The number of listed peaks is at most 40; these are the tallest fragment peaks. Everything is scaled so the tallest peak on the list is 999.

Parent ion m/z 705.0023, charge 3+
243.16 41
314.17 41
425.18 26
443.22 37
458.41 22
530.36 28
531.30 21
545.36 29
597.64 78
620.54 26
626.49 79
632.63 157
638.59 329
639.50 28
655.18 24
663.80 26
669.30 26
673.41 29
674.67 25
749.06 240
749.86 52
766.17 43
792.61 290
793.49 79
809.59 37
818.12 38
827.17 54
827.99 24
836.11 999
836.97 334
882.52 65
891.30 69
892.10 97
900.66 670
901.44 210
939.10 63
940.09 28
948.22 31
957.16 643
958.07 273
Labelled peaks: 314.17 (b3), 425.18 (b4-H2O), 443.22 (b4), 458.41 (y7 2+), 530.36 (b5), 545.36 (y4), 638.59 (y16 3+), 673.41 (y5), 749.06 (y12 2+), 792.61 (y13 2+), 836.11 (y14 2+), 900.66 (y15 2+), 957.16 (y16 2+)
Possible sequences:
1) AEIESSTSDYDIEKLQER (0.99)
Mods: none
Monoisotopic mass: 2111.9859 Da
Error: -0.4 ppm
Bond coverage: 8 of 17
Observed mass: 2111.985 Da

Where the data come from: Digest: trypsin. Run on LTQ Orbitrap XL ETD. Fragments were measured at unit resolution, so match them within 0.5 m/z.